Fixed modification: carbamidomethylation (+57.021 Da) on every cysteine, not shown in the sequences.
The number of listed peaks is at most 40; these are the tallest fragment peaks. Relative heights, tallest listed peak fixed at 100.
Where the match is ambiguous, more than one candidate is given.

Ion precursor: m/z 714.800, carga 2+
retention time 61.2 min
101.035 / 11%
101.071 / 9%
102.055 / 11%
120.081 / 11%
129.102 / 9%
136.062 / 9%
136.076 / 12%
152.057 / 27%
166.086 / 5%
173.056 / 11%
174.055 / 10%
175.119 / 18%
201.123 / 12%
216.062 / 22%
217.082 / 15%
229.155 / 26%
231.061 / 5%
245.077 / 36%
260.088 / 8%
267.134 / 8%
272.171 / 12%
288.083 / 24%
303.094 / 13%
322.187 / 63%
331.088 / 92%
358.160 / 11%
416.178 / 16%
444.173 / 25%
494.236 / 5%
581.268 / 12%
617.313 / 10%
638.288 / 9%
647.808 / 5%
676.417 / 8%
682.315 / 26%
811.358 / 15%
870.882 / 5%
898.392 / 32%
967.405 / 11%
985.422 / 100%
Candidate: (carb)-GDDISSETSGDFR, probability 0.99
Mods: carbamylation on the N-terminus; Calculated monoisotopic mass: 1427.5801 Da; Matched intensity: 70%; Cleavages seen: 11 of 12; Protein: Annexin A3 (ANXA3, P12429); Organism: Homo sapiens; Observed mass: 1427.585 Da; Residues whose order the peaks leave open: G10-D11
Interpreted peaks: 101.035 is b(1), 102.055 is immonium E, 120.081 is immonium F, 173.056 is internal GD, 175.119 is y(1), 201.123 is internal IS, 216.062 is b(2), 217.082 is internal SE, 231.061 is internal DD, 260.088 is internal SGD, 303.094 is a(3), 322.187 is y(2), 331.088 is b(3), 416.178 is a(4), 444.173 is b(4), 494.236 is y(4), 581.268 is y(5), 682.315 is y(6), 811.358 is y(7), 898.392 is y(8), 967.405 is y(9)-H2O, 985.422 is y(9)

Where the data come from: Material from Homo sapiens was analysed. Tissue lysis, tryptic digestion, phosphopeptide enrichment, LC-MS/MS on a Q Exactive. Experimental condition: method: Q Exactive. Ions fragmented via HCD.